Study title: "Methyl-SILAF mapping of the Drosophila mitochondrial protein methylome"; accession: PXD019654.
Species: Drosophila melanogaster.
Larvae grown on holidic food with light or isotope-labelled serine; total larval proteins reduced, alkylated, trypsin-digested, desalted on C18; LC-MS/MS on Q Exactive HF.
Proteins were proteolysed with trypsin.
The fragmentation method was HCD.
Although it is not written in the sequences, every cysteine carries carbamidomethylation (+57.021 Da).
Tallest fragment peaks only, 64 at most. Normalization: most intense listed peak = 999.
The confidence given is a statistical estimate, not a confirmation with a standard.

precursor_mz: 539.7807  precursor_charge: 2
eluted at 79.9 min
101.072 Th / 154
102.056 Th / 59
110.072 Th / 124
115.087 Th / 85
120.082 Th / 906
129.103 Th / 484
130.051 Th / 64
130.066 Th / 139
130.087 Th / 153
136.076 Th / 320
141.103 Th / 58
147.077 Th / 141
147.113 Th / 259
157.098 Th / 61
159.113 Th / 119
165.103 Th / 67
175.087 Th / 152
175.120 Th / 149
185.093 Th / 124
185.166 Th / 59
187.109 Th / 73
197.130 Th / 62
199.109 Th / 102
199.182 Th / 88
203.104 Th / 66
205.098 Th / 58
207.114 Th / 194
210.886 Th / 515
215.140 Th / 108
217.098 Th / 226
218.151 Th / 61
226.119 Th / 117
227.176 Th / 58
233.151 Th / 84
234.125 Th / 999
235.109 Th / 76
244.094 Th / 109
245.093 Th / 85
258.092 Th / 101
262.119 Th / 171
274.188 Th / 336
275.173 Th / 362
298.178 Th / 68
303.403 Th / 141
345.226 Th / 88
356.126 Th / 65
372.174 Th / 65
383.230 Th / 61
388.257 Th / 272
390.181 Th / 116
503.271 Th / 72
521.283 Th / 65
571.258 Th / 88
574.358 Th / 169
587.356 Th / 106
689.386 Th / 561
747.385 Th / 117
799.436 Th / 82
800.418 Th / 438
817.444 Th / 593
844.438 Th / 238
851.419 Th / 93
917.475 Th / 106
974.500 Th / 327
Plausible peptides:
1. NFQDSVLGAK: 99%
Formula: C47H75N13O16 | Theoretical neutral mass: 1077.5455 Da | Precursor mass error: +1.3 ppm | Intensity explained: 53% | Bonds covered: 7 of 9 | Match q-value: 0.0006 | From protein: GH07286p (Dmel\CG13850, Q9VD14) | Position in protein: 253-262 | Taxon: Drosophila melanogaster | Measured neutral mass: 1077.547 Da | Cleavage: one end was not made by the enzyme | Order taken from the database: N1-F2, S5-V6
Labelled peaks: 147.113 -> y1, 218.151 -> y2, 275.173 -> y3, 388.257 -> y4, 574.358 -> y6, 689.386 -> y7, 817.444 -> y8, 262.119 -> b2, 390.181 -> b3, 129.103 -> y1-H2O, 130.087 -> y1-NH3, 799.436 -> y8-H2O, 800.418 -> y8-NH3, 245.093 -> b2-NH3, 234.125 -> a2, 159.113 -> int SV-CO, 187.109 -> int SV, 244.094 -> int QD, 101.072 -> imm. Q, 120.082 -> imm. F